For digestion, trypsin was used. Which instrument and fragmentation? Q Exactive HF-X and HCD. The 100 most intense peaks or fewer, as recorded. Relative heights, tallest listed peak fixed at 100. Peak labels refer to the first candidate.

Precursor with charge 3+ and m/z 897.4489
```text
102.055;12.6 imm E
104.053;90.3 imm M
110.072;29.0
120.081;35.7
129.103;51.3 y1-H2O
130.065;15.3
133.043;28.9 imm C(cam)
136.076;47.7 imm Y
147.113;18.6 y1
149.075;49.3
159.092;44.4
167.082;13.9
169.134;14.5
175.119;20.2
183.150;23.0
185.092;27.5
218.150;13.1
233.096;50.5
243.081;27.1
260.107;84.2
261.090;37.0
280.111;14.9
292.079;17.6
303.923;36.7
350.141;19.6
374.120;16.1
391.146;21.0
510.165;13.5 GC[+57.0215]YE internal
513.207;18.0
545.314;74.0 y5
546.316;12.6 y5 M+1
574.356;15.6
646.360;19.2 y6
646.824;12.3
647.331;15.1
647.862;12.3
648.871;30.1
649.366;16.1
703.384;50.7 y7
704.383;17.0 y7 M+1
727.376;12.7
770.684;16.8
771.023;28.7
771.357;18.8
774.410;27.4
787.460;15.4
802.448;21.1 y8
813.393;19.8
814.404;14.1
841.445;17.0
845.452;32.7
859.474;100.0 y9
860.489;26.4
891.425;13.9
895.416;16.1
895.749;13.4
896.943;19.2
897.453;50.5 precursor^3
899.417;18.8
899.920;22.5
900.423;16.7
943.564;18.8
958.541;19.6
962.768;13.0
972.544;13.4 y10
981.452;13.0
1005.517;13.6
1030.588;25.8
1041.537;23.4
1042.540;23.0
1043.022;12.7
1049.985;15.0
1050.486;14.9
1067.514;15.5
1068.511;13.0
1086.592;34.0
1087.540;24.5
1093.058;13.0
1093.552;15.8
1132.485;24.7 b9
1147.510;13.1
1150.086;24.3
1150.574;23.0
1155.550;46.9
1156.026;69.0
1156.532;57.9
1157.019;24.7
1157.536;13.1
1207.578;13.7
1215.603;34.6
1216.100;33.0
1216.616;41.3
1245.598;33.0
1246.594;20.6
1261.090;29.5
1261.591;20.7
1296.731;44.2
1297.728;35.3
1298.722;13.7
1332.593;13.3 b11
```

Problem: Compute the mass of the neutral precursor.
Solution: That works out to 2689.325 Da: (m/z − 1.00728) × 3.

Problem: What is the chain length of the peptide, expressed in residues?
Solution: Peptide length = 25 residues.

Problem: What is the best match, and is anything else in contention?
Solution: KLYSMGC[+57.0215]YEISLGDTIGVGTPGLMK, 99%